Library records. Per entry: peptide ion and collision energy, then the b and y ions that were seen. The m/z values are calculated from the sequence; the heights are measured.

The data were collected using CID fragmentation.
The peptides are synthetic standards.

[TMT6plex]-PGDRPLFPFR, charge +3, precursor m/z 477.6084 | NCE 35
#1 175.119	16 "y1+"
#2 210.124	1 "y3++"
#3 283.658	2 "y4++"
#4 322.187	3 "y2+"
#5 327.223	6 "b1+"
#6 328.190	77 "b4++"
#7 376.716	7 "b5++"
#8 384.244	10 "b2+"
#9 388.726	7 "y6++"
#10 419.240	32 "y3+"
#11 433.258	14 "b6++"
#12 466.777	47 "y7++"
#13 499.271	56 "b3+"
#14 506.793	34 "b7++"
#15 524.290	2 "y8++"
#16 552.801	7 "y9++"
#17 555.319	24 "b8++"
#18 566.309	28 "y4+"
#19 628.853	100 "b9++"
#20 655.372	3 "b4+"
#21 679.393	7 "y5+"
#22 776.445	61 "y6+"

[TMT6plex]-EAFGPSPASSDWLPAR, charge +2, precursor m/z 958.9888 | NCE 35
#1 343.209	7 "y3+"
#2 359.213	29 "b1+"
#3 430.250	47 "b2+"
#4 456.293	4 "y4+"
#5 501.754	6 "y9++"
#6 550.280	3 "y10++"
#7 577.318	32 "b3+"
#8 634.340	26 "b4+"
#9 642.372	100 "y5+"
#10 731.393	5 "b5+"
#11 757.399	5 "y6+"
#12 818.425	21 "b6+"
#13 844.431	5 "y7+"
#14 915.477	2 "b7+"
#15 931.463	11 "y8+"
#16 986.514	9 "b8+"
#17 1002.500	3 "y9+"
#18 1073.547	4 "b9+"
#19 1099.553	28 "y10+"
#20 1160.578	3 "b10+"
#21 1186.585	5 "y11+"
#22 1275.605	79 "b11+"
#23 1283.638	34 "y12+"
#24 1340.659	49 "y13+"
#25 1461.685	8 "b12+"
#26 1487.728	21 "y14+"
#27 1558.765	18 "y15+"
#28 1574.769	16 "b13+"
#29 1742.859	4 "b15+"

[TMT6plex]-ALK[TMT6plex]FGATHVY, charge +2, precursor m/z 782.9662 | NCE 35
#1 301.207	1 "b1+"
#2 414.291	1 "b2+"
#3 418.208	2 "y3+"
#4 488.323	2 "b5++"
#5 523.842	6 "b6++"
#6 574.366	13 "b7++"
#7 632.866	2 "y9++"
#8 642.895	100 "b8++"
#9 647.315	1 "y6+"
#10 692.429	71 "b9++"
#11 771.549	3 "b3+"
#12 794.383	1 "y7+"
#13 918.618	3 "b4+"
#14 975.639	2 "b5+"
#15 1046.676	5 "b6+"
#16 1147.724	7 "b7+"
#17 1151.641	2 "y8+"
#18 1264.725	1 "y9+"

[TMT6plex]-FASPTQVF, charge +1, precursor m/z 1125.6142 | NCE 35
#1 377.239	5 "b1+"
#2 448.276	10 "b2+"
#3 535.308	23 "b3+"
#4 591.314	3 "y5+"
#5 632.361	5 "b4+"
#6 678.346	2 "y6+"
#7 733.408	6 "b5+"
#8 861.467	56 "b6+"
#9 960.535	100 "b7+"

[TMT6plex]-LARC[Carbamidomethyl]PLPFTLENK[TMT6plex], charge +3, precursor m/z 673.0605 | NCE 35
#1 245.663	1 "y2++"
#2 285.700	15 "b3++"
#3 343.254	13 "b1+"
#4 365.715	15 "b4++"
#5 366.726	3 "y4++"
#6 376.276	50 "y1+"
#7 414.291	20 "b2+"
#8 417.250	1 "y5++"
#9 470.784	33 "b6++"
#10 490.319	93 "y2+"
#11 519.310	35 "b7++"
#12 539.311	17 "y7++"
#13 570.393	30 "b3+"
#14 592.844	56 "b8++"
#15 595.853	6 "y8++"
#16 619.361	96 "y3+"
#17 643.368	93 "b9++"
#18 644.379	26 "y9++"
#19 699.910	30 "b10++"
#20 724.394	4 "y10++"
#21 730.423	5 "b4+"
#22 732.445	53 "y4+"
#23 764.431	100 "b11++"
#24 802.445	10 "y11++"
#25 821.453	43 "b12++"
#26 827.476	3 "b5+"
#27 833.493	50 "y5+"
#28 837.964	38 "y12++"
#29 940.560	44 "b6+"
#30 980.561	14 "y6+"
#31 1077.614	58 "y7+"
#32 1184.681	8 "b8+"
#33 1190.698	11 "y8+"
#34 1285.729	4 "b9+"
#35 1287.751	12 "y9+"
#36 1398.813	3 "b10+"
#37 1447.782	2 "y10+"
#38 1527.855	2 "b11+"

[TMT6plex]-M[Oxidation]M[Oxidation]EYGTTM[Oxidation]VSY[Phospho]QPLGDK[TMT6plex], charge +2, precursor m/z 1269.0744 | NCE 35
#1 376.276	49 "y1+"
#2 377.206	10 "b1+"
#3 491.303	9 "y2+"
#4 524.241	2 "b2+"
#5 548.324	48 "y3+"
#6 653.284	13 "b3+"
#7 661.408	5 "y4+"
#8 758.461	100 "y5+"
#9 816.347	15 "b4+"
#10 873.368	6 "b5+"
#11 886.520	20 "y6+"
#12 974.416	11 "b6+"
#13 1075.464	10 "b7+"
#14 1080.975	2 "y16++"
#15 1129.549	18 "y7+"
#16 1216.581	53 "y8+"
#17 1222.499	16 "b8+"
#18 1315.650	19 "y9+"
#19 1321.568	18 "b9+"
#20 1408.600	4 "b10+"
#21 1462.685	10 "y10+"
#22 1563.733	8 "y11+"
#23 1651.629	15 "b11+"
#24 1664.780	5 "y12+"
#25 1721.802	14 "y13+"
#26 1779.688	18 "b12+"
#27 1884.865	10 "y14+"
#28 1989.825	9 "b14+"

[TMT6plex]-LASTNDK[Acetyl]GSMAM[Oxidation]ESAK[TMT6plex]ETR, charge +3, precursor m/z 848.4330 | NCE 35
#1 276.167	17 "y2+"
#2 343.254	13 "b1+"
#3 381.737	2 "y4++"
#4 405.209	2 "y3+"
#5 414.291	10 "b2+"
#6 417.256	4 "y5++"
#7 460.772	22 "y6++"
#8 501.323	14 "b3+"
#9 525.293	4 "y7++"
#10 529.788	13 "b8++"
#11 573.304	6 "b9++"
#12 598.811	3 "y8++"
#13 602.371	15 "b4+"
#14 634.329	6 "y9++"
#15 638.824	3 "b10++"
#16 674.342	12 "b11++"
#17 699.850	3 "y10++"
#18 716.414	13 "b5+"
#19 743.366	11 "y11++"
#20 747.860	8 "b12++"
#21 762.467	11 "y4+"
#22 771.876	11 "y12++"
#23 812.381	26 "b13++"
#24 831.441	100 "b6+"
#25 833.504	34 "y5+"
#26 855.897	8 "b14++"
#27 856.929	24 "y13++"
#28 891.416	4 "b15++"
#29 914.443	5 "y14++"
#30 920.536	13 "y6+"
#31 971.464	10 "y15++"
#32 1001.547	15 "b7+"
#33 1021.988	11 "y16++"
#34 1049.579	9 "y7+"
#35 1058.568	6 "b8+"
#36 1065.504	22 "y17++"
#37 1070.045	20 "b16++"
#38 1101.022	32 "y18++"
#39 1134.566	50 "b17++"
#40 1145.600	7 "b9+"
#41 1185.090	20 "b18++"
#42 1196.614	14 "y8+"
#43 1267.651	5 "y9+"
#44 1276.641	6 "b10+"
#45 1347.678	6 "b11+"
#46 1494.713	2 "b12+"
#47 1542.745	3 "y12+"
#48 1623.756	2 "b13+"
#49 1712.851	3 "y13+"